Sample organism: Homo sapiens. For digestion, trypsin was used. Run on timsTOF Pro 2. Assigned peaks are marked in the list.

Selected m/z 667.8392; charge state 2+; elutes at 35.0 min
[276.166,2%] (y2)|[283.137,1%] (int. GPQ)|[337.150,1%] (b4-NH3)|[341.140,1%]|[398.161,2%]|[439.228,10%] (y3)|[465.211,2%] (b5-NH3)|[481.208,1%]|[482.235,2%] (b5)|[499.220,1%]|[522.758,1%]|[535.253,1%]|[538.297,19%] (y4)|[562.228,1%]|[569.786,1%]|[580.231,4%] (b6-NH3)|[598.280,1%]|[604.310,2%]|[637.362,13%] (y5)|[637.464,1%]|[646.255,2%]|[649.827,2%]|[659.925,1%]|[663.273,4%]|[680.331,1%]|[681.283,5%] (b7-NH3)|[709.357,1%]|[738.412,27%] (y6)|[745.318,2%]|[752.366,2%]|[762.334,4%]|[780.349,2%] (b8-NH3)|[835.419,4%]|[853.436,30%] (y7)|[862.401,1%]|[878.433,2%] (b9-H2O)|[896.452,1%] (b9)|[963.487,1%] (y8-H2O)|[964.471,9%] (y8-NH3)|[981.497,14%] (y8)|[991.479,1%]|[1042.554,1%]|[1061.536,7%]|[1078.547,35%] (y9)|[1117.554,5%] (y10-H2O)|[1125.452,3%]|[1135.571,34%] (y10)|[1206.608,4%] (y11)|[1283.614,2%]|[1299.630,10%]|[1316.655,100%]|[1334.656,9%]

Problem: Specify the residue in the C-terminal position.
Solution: The residue is arginine (R).

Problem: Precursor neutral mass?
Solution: The expression (m/z − 1.00728) × 2 evaluates to 1333.664 Da.

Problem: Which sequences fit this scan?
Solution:
1. QAGPQDTVVYTR (0.99)

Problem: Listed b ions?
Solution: b5 and b9.

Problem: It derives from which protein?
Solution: Sciellin (SCEL, O95171), residues 571 to 582.

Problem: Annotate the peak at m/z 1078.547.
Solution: That peak, m/z 1078.547, is y9: the last 9 residues (PQDTVVYTR), charge 1+.

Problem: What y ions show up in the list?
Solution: y2, y3, y4, y5, y6, y7, y8, y9, y10 and y11.